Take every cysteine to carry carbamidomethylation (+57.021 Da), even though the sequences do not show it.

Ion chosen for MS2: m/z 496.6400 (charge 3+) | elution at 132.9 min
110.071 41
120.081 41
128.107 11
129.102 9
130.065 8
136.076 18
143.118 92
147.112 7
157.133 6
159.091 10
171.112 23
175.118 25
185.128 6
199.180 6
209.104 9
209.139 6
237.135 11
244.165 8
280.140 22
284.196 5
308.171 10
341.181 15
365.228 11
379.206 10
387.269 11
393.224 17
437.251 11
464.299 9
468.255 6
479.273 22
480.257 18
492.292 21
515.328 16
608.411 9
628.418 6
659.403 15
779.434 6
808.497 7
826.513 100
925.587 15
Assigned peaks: 175.118 = y1+ | 387.269 = y3+ | 515.328 = y4+ | 628.418 = y5+ | 365.228 = y6++ | 826.513 = y7+ | 925.587 = y8+ | 659.403 = y12++ | 171.112 = b2+ | 284.196 = b3+ | 808.497 = y7-H2O+ | 143.118 = a2+ | 157.133 = internal LA-CO | 185.128 = internal LA | 209.104 = internal AH | 209.139 = internal HV-CO | 237.135 = internal HV | 280.140 = internal AAH | 308.171 = internal AHV | 379.206 = internal AAHV | 393.224 = internal LAAH | 110.071 = imm. H
Best candidate: GILAAHVPTLQVLR
Confidence: 99%
Mods: none
Chemical formula: C68H118N20O17
Calculated monoisotopic mass: 1486.8984 Da
Mass error: -0.1 ppm
Share of listed intensity explained: 66%
Bonds covered: 9 of 13
Protein: ATP synthase F(1) complex subunit delta, mitochondrial (ATP5F1D, P30049)

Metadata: Taxon: Homo sapiens. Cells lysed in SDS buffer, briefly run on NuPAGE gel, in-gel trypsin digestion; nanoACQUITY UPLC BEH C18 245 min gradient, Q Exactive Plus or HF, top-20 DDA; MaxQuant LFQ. Sample conditions: material: cultured cells; medium: RPMI 1640 with 10% fetal calf serum. Spectra were acquired by HCD fragmentation.